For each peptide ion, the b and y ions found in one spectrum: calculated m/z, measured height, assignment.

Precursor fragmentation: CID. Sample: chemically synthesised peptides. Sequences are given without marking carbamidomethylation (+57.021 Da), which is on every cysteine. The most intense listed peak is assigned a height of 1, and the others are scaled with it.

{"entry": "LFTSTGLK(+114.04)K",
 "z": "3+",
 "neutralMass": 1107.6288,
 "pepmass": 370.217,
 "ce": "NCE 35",
 "data": {"747.436": [0.02, "y6"],"660.404": [0.06, "y5"],"607.309": [0.02, "b6"],"559.356": [0.06, "y4"],"502.335": [0.03, "y3"],"498.280": [0.35, "y8++"],"424.745": [1.00, "y7++"],"389.251": [0.09, "y2"],"362.207": [0.04, "b3"],"330.706": [0.02, "y5++"],"280.182": [0.04, "y4++"],"261.160": [0.27, "b2"],"251.671": [0.03, "y3++"],"147.113": [0.02, "y1"]}}

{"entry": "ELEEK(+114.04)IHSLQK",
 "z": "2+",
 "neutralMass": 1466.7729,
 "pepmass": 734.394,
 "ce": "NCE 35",
 "data": {"1321.675": [0.03, "b10"],"1225.654": [0.01, "y9"],"1193.616": [0.03, "b9"],"1096.611": [0.02, "y8"],"1080.532": [0.02, "b8"],"993.500": [0.07, "b7"],"967.568": [0.04, "y7"],"856.441": [0.03, "b6"],"725.430": [1.00, "y6"],"669.872": [0.11, "y10++"],"661.341": [0.03, "b10++"],"613.330": [0.07, "y9++"],"612.346": [0.15, "y5"],"597.312": [0.02, "b9++"],"548.809": [0.04, "y8++"],"501.219": [0.01, "b4"],"484.288": [0.02, "y7++"],"475.287": [0.12, "y4"],"388.255": [0.02, "y3"],"372.177": [0.02, "b3"],"275.171": [0.02, "y2"]}}

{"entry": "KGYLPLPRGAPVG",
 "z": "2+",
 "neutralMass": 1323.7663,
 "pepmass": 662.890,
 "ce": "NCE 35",
 "data": {"1196.679": [0.14, "y12"],"1139.657": [0.04, "y11"],"1053.620": [0.05, "b10"],"976.594": [0.11, "y10"],"925.562": [0.01, "b8"],"863.510": [1.00, "y9"],"766.457": [0.03, "y8"],"672.408": [0.03, "b6"],"653.373": [0.10, "y7"],"625.374": [0.06, "b12++"],"575.840": [0.02, "b11++"],"559.324": [0.01, "b5"],"527.314": [0.01, "b10++"],"463.285": [0.05, "b8++"],"462.271": [0.27, "b4"],"432.259": [0.02, "y9++"],"349.187": [0.02, "b3"],"272.160": [0.02, "y3"]}}

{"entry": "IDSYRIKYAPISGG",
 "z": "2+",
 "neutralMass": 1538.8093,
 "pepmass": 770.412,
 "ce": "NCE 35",
 "data": {"1320.731": [0.02, "b11"],"1311.706": [0.02, "y12"],"1207.647": [0.04, "b10"],"1110.594": [0.65, "b9"],"1061.610": [0.01, "y10"],"1039.557": [0.21, "b8"],"905.509": [0.03, "y9"],"876.494": [0.28, "b7"],"792.425": [0.05, "y8"],"748.399": [0.12, "b6"],"732.896": [0.06, "b13++"],"713.870": [0.06, "y13++"],"704.385": [0.14, "b12++"],"664.330": [0.05, "y7"],"660.869": [0.20, "b11++"],"656.356": [1.00, "y12++"],"635.315": [0.09, "b5"],"612.840": [0.02, "y11++"],"604.327": [0.03, "b10++"],"555.801": [0.02, "b9++"],"520.282": [0.02, "b8++"],"501.267": [0.14, "y6"],"430.230": [0.31, "y5"]}}

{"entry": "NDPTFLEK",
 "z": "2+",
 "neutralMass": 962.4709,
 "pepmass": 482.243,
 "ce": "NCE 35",
 "data": {"849.435": [0.02, "y7"],"817.373": [0.01, "b7"],"734.408": [1.00, "y6"],"637.356": [0.02, "y5"],"536.308": [0.02, "y4"],"425.221": [0.04, "y7++"],"389.239": [0.02, "y3"],"367.708": [0.18, "y6++"],"230.077": [0.30, "b2"]}}

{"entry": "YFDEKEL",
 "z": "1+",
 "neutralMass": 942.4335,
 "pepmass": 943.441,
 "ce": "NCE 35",
 "data": {"812.346": [1.00, "b6"],"683.304": [0.29, "b5"],"633.309": [0.11, "y5"],"555.209": [0.32, "b4"],"518.282": [0.07, "y4"],"426.166": [0.16, "b3"],"389.239": [0.10, "y3"],"311.139": [0.05, "b2"]}}

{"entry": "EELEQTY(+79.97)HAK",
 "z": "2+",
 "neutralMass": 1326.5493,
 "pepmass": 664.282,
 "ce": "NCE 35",
 "data": {"1181.451": [0.04, "b9"],"1110.414": [0.02, "b8"],"1069.471": [0.03, "y8"],"956.387": [0.05, "y7"],"827.345": [0.03, "y6"],"730.325": [0.02, "b6"],"699.286": [0.09, "y5"],"629.278": [0.04, "b5"],"599.761": [1.00, "y9++"],"598.238": [0.06, "y4"],"591.229": [0.10, "b9++"],"555.711": [0.13, "b8++"],"535.239": [0.10, "y8++"],"501.219": [0.02, "b4"],"478.697": [0.05, "y7++"],"372.177": [0.02, "b3"],"355.209": [0.03, "y3"],"259.092": [0.01, "b2"]}}

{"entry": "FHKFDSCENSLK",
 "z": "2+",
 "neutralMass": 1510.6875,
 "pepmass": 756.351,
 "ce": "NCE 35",
 "data": {"1365.589": [0.12, "b11"],"1252.505": [0.06, "b10"],"1227.567": [1.00, "y10"],"1165.473": [0.06, "b9"],"1099.472": [0.96, "y9"],"1051.430": [0.12, "b8"],"952.404": [0.39, "y8"],"922.388": [0.06, "b7"],"837.377": [0.53, "y7"],"750.345": [0.04, "y6"],"683.298": [0.69, "b11++"],"675.325": [0.45, "b5"],"626.756": [0.12, "b10++"],"614.287": [0.47, "y10++"],"590.314": [0.06, "y5"],"583.240": [0.04, "b9++"],"560.298": [0.20, "b4"],"550.240": [0.02, "y9++"],"526.219": [0.04, "b8++"],"461.697": [0.06, "b7++"],"461.272": [0.12, "y4"],"413.230": [0.16, "b3"],"347.229": [0.04, "y3"],"285.135": [0.69, "b2"],"260.197": [0.04, "y2"]}}

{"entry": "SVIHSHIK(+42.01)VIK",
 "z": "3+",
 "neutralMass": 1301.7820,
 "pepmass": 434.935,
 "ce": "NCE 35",
 "data": {"866.546": [0.04, "y7"],"779.514": [0.02, "y6"],"661.342": [0.02, "b6"],"642.455": [0.04, "y5"],"608.382": [0.01, "y10++"],"578.846": [0.03, "b10++"],"558.848": [1.00, "y9++"],"529.371": [0.04, "y4"],"522.303": [0.07, "b9++"],"502.306": [0.18, "y8++"],"472.769": [0.03, "b8++"],"390.261": [0.01, "y6++"],"331.174": [0.02, "b6++"],"321.731": [0.04, "y5++"],"187.108": [0.08, "b2"]}}